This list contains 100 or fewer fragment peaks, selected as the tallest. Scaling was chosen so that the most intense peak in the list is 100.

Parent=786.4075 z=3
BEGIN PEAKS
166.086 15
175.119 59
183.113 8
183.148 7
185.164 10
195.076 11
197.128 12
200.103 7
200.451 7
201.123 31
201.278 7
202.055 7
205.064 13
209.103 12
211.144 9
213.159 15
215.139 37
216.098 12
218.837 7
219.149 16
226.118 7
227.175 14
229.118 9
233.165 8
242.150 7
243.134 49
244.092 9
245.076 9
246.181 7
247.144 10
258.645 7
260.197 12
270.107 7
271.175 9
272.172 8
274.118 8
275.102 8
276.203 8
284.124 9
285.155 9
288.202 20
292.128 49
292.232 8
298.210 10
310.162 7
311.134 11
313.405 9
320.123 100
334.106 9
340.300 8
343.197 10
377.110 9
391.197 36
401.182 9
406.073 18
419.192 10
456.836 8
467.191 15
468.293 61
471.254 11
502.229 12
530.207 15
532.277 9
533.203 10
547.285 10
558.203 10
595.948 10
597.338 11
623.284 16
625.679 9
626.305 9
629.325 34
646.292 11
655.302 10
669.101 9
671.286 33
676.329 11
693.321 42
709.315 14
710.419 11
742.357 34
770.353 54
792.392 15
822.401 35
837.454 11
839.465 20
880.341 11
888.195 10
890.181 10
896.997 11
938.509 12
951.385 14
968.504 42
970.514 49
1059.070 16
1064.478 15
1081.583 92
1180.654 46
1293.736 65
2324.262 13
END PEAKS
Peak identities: b3 at 320.123, y9 at 1081.583, y11 at 1293.736, y4 at 468.293, a3 at 292.128, y10 at 1180.654, y8 at 968.504, a4 at 391.197, y7 at 839.465, b11 at 1064.478, b10 at 951.385, y2 at 260.197, b5-64 at 502.229, y5 at 597.338, b9 at 880.341, y6 at 710.419, b4 at 419.192, AIL internal at 298.210, M[Oxidation]GE internal at 334.106, b4-18 at 401.182, GEG internal at 244.092, GAA internal at 200.103
Interpretation: N[Deamidated]GFVM[Oxidation]GEGAAILVLEELEHALK (prob. 98%)
Mods: deamidation on N1 and oxidation on M5
Formula: C105H169N25O34S
Bonds covered: 13 of 21
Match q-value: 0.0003
Stretches of unproven order: N1-F3, M5-A9, H19-A20, L21-K22

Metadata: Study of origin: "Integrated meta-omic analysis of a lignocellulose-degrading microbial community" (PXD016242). The sample: organism: SEM1b microbial consortium (Ruminiclostridium thermocellum, Coprothermobacter proteolyticus, Methanothermobacter thermautotrophicus and others); material: cells from culture; medium: spruce cellulose medium; time: 18 h. The peptides result from digestion with trypsin. Measured on Q Exactive (HCD).